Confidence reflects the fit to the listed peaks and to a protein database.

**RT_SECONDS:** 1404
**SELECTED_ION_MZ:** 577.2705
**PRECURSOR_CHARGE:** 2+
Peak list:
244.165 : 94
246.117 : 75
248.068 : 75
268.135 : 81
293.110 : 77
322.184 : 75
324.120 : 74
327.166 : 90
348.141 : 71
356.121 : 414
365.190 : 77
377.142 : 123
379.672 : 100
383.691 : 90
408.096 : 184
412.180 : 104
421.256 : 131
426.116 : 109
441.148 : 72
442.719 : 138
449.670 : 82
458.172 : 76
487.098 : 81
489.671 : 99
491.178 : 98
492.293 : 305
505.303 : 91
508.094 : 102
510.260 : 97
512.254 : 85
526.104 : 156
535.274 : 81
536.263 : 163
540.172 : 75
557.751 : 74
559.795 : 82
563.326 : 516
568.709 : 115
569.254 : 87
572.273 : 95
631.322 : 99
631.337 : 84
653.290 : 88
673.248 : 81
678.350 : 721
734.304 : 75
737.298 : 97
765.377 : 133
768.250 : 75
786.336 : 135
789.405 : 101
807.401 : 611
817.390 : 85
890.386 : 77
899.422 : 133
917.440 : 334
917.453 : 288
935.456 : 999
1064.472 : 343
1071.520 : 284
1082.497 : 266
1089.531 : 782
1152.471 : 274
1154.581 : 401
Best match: AM(ox)QEDAAVFR, 0.99
Mods: oxidation on M2
Molecular formula: C48H76N14O17S
Theoretical neutral mass: 1152.5234 Da
Precursor error: +2.7 ppm
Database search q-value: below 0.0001
Taxon: Caulobacter vibrioides
Precursor neutral mass: 1152.526 Da
Stretches of unproven order: F9-R10
Annotation:
322.184: y2
421.256: y3
492.293: y4
563.326: y5
678.350: y6
807.401: y7
935.456: y8
1082.497: y9
789.405: y7-H2O
917.453: y8-H2O
1064.472: y9-H2O
412.180: b4-CH4SO
458.172: b4-H2O

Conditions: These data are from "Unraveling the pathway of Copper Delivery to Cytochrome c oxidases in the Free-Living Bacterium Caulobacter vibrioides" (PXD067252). Source organism: Caulobacter vibrioides NA1000. Experimental condition: strain: NA1000; material: whole cells. Proteolytic enzyme: trypsin. MS instrument: timsTOF Pro.